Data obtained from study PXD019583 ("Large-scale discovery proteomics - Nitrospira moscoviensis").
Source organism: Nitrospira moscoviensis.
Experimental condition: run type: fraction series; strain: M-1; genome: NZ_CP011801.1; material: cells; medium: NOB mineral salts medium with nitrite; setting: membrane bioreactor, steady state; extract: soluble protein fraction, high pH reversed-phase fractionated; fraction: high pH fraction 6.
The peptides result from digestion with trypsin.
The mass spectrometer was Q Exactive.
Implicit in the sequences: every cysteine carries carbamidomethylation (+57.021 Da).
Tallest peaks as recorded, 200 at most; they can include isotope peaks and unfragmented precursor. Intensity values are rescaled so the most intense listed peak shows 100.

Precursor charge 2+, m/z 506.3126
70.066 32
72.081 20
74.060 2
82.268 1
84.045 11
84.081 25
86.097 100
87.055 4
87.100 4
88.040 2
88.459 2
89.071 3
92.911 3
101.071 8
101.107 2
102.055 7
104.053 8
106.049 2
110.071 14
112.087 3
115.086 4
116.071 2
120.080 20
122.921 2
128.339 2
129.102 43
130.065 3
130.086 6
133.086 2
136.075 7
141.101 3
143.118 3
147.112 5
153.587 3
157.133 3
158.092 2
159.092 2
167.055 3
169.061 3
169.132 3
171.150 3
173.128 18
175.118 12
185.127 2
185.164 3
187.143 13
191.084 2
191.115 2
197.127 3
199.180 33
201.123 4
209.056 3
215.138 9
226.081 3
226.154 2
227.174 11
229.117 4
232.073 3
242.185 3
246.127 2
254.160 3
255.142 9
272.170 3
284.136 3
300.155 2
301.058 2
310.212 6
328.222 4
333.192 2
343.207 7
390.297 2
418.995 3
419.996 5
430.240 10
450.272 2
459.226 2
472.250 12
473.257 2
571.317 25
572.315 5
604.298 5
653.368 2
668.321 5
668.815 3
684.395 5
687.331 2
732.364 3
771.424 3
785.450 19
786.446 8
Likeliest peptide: LLTIVEAPR
Confidence: 99%
Error: -1.8 ppm; Share of listed intensity explained: 55%; Source protein: Probable inorganic carbon transporter subunit DabA (dabA, A0A0K2GEZ8); Residues: 1035-1043; Organism: Nitrospira moscoviensis
What each peak is: Imm-P (70.07), Imm-V (72.08), Imm-T (74.06), Imm-E-H2O (84.05), Imm-L/I (86.10), Imm-L/I M+1 (87.10), Imm-E (102.06), Imm-R-NH3 (112.09), y1-NH3 (158.09), y1 (175.12), int(LT-CO) (187.14), int(LT-H2O) (197.13), a2 (199.18), int(VE-CO) (201.12), int(LT) (215.14), b2 (227.17), int(VE) (229.12), y2-H2O (254.16), y2-NH3 (255.14), y2 (272.17), int(VEA) (300.16), b3-H2O (310.21), b3 (328.22), y3 (343.21), y4 (472.25), y4 M+1 (473.26), y5 (571.32), y5 M+1 (572.32), y6 (684.40), y7 (785.45)